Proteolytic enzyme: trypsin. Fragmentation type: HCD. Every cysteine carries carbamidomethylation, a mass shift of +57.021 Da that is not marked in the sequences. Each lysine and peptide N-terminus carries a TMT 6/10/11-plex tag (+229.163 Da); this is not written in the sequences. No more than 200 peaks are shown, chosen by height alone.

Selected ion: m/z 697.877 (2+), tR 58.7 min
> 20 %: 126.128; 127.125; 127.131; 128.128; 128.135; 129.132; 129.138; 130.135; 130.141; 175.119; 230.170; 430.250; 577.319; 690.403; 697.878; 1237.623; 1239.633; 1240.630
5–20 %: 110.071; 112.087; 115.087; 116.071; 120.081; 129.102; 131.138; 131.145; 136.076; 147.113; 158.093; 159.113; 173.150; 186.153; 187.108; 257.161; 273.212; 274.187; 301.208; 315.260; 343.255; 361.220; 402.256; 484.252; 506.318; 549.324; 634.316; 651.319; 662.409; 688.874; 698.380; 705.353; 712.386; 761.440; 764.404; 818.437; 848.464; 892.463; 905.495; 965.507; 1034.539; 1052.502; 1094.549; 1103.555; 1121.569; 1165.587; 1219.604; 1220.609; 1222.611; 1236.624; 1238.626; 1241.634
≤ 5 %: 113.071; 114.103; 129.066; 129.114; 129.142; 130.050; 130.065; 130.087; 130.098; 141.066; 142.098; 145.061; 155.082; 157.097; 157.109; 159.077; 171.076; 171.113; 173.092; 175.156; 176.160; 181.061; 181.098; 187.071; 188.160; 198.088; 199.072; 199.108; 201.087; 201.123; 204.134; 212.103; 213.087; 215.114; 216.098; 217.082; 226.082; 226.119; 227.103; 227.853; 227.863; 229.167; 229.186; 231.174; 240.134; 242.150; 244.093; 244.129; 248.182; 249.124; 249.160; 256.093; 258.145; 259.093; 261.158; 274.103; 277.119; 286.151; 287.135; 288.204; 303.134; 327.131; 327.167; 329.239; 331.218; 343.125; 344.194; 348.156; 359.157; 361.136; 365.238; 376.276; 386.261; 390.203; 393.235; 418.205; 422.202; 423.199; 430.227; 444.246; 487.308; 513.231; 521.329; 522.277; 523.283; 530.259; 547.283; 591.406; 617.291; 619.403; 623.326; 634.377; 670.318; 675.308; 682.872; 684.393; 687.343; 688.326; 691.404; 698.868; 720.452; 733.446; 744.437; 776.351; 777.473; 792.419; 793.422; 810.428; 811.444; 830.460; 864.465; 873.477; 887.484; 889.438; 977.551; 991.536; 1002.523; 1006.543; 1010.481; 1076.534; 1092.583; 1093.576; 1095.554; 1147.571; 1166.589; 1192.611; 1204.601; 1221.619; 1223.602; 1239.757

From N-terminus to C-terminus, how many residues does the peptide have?
Number of residues: 11.

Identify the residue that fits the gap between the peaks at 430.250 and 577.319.
With a residue mass of 147.068, phenylalanine (F) matches the gap of 147.069.

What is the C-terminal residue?
Arginine (R).

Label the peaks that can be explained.
175.12 y1 +R, 274.19 y2 +V, 361.22 y3 +S, 547.28 y5 +GE, 634.32 y6 +S, 705.35 y7 +A, 818.44 y8 +I, 965.51 y9 +F, 1094.55 y10 +E, 301.21 b1 +A, 430.25 b2 +E, 577.32 b3 +F, 690.40 b4 +I, 761.44 b5 +A, 905.50 b7 +SG, 1034.54 b8 +E, 1121.57 b9 +S, 157.11 y1-H2O, 158.09 y1-NH3, 257.16 y2-NH3, 344.19 y3-NH3, 530.26 y5-NH3, 617.29 y6-NH3, 687.34 y7-H2O, 688.33 y7-NH3, 1076.53 y10-H2O, 830.46 b6-H2O, 887.48 b7-H2O, 1103.56 b9-H2O, 273.21 a1, 402.26 a2, 549.32 a3, 662.41 a4, 733.45 a5, 1006.54 a8, 1093.58 a9, 688.87 parent-H2O++, 697.88 parent++, 141.07 internal AS-H2O, 145.06 internal SG, 159.08 internal AS, 159.11 internal SV-CO, 187.07 internal GE, 187.11 internal SV, 198.09 internal ASG-H2O, 199.07 internal ES-H2O, 216.10 internal ASG, 217.08 internal ES, 249.12 internal EF-CO, 256.09 internal SGE-H2O, 261.16 internal FI, 274.10 internal SGE, 277.12 internal EF, 361.14 internal SGES, 390.20 internal EFI, 112.09 immonium R-NH3, 120.08 immonium F, 129.11 immonium R, 230.17 cleaved tag, 126.13 reporter, 127.13 reporter, 127.13 reporter, 128.13 reporter, 128.14 reporter, 129.13 reporter, 129.14 reporter, 129.14 reporter, 130.14 reporter, 130.14 reporter, 131.14 reporter, 131.15 reporter, 231.17 cleaved tag isotope, 691.40 b4 isotope, 698.38 parent++ isotope, 1095.55 y10 isotope

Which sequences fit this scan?
AEFIASGESVR 0.99

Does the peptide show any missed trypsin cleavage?
The peptide contains none.